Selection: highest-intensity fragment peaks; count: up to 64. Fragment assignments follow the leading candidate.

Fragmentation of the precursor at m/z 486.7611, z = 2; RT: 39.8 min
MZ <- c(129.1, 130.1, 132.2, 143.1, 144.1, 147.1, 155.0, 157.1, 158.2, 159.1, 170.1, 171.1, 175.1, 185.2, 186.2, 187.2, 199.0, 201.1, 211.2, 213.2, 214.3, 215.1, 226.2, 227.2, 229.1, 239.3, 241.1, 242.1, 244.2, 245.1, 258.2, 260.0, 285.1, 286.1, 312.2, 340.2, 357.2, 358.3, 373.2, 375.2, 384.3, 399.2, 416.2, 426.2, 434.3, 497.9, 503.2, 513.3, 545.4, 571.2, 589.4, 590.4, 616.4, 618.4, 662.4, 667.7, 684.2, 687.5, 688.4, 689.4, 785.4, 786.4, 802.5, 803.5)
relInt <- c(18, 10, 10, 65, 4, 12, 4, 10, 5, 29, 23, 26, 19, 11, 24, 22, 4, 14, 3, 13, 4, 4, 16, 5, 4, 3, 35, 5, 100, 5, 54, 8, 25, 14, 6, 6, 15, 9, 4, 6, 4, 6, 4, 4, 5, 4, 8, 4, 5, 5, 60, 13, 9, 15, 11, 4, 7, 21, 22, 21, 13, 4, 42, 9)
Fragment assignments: 147.1: y1+; 244.2: y2+; 416.2: y4+; 503.2: y5+; 616.4: y6+; 687.5: y7+; 357.2: b3+; 129.1: y1-H2O+; 226.2: y2-H2O+; 399.2: y4-NH3+; 258.2: a2+
Candidates, best first:
1. WVALSGDPK (prob. 99%)
Mass error: +0.0 ppm
Bonds covered: 6 of 8
Organism: Mycolicibacterium smegmatis
Neutral mass: 971.508 Da
Stretches of unproven order: W1-V2, G6-D7

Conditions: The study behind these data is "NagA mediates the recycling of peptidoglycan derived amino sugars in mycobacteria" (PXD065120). The biological material was derived from Mycolicibacterium smegmatis. Peptides were generated by digestion with trypsin. Acquisition was done on Orbitrap Fusion. Fragment m/z values are accurate only to about 0.5.